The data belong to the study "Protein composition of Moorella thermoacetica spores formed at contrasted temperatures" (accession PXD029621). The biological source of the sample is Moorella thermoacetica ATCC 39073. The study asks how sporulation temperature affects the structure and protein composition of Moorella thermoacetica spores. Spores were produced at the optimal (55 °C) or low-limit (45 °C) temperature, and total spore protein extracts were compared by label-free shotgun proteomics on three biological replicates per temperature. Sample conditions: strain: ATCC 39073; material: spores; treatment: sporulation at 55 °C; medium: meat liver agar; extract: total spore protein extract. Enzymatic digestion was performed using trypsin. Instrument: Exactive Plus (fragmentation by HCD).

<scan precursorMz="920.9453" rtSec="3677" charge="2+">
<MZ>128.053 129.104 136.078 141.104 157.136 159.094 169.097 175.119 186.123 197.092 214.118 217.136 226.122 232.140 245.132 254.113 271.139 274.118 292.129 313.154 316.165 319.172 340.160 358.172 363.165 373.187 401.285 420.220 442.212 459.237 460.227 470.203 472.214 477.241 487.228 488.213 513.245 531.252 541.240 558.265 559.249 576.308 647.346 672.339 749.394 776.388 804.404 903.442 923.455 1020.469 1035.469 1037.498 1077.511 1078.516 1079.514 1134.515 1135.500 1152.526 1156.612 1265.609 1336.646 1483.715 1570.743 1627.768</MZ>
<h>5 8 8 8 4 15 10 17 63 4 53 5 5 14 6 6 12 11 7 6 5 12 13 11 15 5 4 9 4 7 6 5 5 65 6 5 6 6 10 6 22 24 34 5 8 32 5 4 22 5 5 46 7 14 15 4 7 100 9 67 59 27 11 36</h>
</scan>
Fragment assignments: 175.119 [y1]; 232.140 [y2]; 319.172 [y3]; 420.220 [y4]; 477.241 [y5]; 576.308 [y6]; 647.346 [y7]; 776.388 [y8]; 923.455 [y9]; 1037.498 [y10]; 1152.526 [y11]; 1265.609 [y12]; 1336.646 [y13]; 1483.715 [y14]; 1570.743 [y15]; 1627.768 [y16]; 214.118 [b2]; 271.139 [b3]; 358.172 [b4]; 1020.469 [y10-NH3]; 1134.515 [y11-H2O]; 1135.500 [y11-NH3]; 197.092 [b2-NH3]; 254.113 [b3-NH3]; 340.160 [b4-H2O]; 487.228 [b5-H2O]; 488.213 [b5-NH3]; 558.265 [b6-H2O]; 559.249 [b6-NH3]; 672.339 [b7-NH3]; 186.123 [a2]; 274.118 [internal GSF-H2O]; 292.129 [internal GSF]; 363.165 [internal GSFA]
Peptide call: NVGSFAIDNFEAVGTSGR
P(correct): 99%
Other contenders: none
PTMs: none
Calculated monoisotopic mass: 1839.8751 Da
Error: +0.5 ppm
Bond coverage: 16 of 17
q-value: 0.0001
Source protein: Copper amine oxidase-like protein (Moth_2343, Q2RG10)
Location: 383-400
Taxon: Moorella thermoacetica
Observed mass: 1839.876 Da
Residues the ladder does not order: N1-V2